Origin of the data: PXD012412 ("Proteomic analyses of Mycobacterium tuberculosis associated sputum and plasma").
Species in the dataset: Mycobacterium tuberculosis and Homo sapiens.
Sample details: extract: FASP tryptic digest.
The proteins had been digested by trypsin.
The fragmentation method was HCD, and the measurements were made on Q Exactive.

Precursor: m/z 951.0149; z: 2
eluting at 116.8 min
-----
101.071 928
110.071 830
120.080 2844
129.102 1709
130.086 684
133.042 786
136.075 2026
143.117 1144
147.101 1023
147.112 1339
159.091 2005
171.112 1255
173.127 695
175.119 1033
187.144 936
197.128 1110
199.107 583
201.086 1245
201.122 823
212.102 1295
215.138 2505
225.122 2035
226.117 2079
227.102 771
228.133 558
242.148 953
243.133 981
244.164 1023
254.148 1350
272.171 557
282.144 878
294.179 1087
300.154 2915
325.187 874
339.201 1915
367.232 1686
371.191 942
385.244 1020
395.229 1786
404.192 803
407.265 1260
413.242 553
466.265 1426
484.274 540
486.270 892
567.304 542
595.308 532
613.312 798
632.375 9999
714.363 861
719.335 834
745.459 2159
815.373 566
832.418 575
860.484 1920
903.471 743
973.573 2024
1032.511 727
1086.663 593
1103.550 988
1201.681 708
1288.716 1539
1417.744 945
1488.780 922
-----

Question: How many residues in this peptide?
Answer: 17 amino acid residues.

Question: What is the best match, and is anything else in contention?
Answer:
- ELGLAESDIIDIPQLFK - confident, 99%

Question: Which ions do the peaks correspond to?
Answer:
* 632.375 = y5
* 300.154 = b3
* 120.080 = F immonium
* 215.138 = a2
* 745.459 = y6
* 226.117 = PQ internal
* 225.122 = b2-H2O
* 973.573 = y8
* 860.484 = y7
* 339.201 = IPQ internal
* 395.229 = b4-H2O
* 129.102 = y1-H2O
* 1288.716 = y11
* 466.265 = b5-H2O
* 147.112 = y1
* 407.265 = y3
* 171.112 = LG internal
* 201.086 = AE internal
* 143.117 = LG-CO internal
* 294.179 = y2
* 385.244 = a4
* 243.133 = b2
* 242.148 = QL internal
* 1417.744 = y12
* 371.191 = GLAE internal
* 101.071 = Q immonium
* 1488.780 = y13
* 486.270 = PQLF internal
* 282.144 = b3-H2O
* 613.312 = b6
* 1201.681 = y10
* 130.086 = y1-NH3
* 1086.663 = y9
* 815.373 = b8
* 413.242 = b4
* 484.274 = b5
* 595.308 = b6-H2O

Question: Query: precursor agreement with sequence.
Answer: theoretical_mz=951.0169; error=-2.2 ppm.

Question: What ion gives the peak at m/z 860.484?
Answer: The peak at m/z 860.484 is y7: the last 7 residues (DIPQLFK), charge 1+.

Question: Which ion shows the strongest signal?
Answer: The peak at m/z 632.375 belongs to y5, i.e. the last 5 residues (PQLFK), charge 1+.

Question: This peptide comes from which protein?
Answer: Protein-arginine deiminase type-4 (PADI4, Q9UM07, Homo sapiens), residues 556 to 572.